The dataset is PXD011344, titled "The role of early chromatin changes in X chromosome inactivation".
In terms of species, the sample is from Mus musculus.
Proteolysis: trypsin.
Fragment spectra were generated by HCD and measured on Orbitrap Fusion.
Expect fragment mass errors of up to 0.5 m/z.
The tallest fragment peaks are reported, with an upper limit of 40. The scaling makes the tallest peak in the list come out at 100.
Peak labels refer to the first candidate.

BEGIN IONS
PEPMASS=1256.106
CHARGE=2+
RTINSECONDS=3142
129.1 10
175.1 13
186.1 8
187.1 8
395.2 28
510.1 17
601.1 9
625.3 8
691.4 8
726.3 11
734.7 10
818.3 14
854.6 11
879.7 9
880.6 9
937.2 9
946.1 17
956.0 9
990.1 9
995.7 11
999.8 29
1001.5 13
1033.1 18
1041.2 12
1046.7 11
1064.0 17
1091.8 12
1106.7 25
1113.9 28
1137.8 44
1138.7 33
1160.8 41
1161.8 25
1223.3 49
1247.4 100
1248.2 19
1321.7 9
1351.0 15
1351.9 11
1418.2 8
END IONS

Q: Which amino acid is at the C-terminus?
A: Residue: arginine (R).

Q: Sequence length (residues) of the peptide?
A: Length: 22 residues.

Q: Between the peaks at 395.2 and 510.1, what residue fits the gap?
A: Measured gap 114.9 versus residue mass 115.0: a match to aspartate (D).

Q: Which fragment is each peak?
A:
175.1: y1+ +R
395.2: y3+ +YG
510.1: y4+ +D
625.3: y5+ +D
726.3: y6+ +T
956.0: y16++
1064.0: y18++ +ES
1001.5: b18++
1247.4: parent-H2O++

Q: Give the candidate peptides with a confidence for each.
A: ADVVESWIGEKENSLKTDDYGR (prob. 99%)

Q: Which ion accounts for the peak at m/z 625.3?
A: The identity of the m/z 625.3 peak is y5+: the last 5 residues (DDYGR), charge 1+.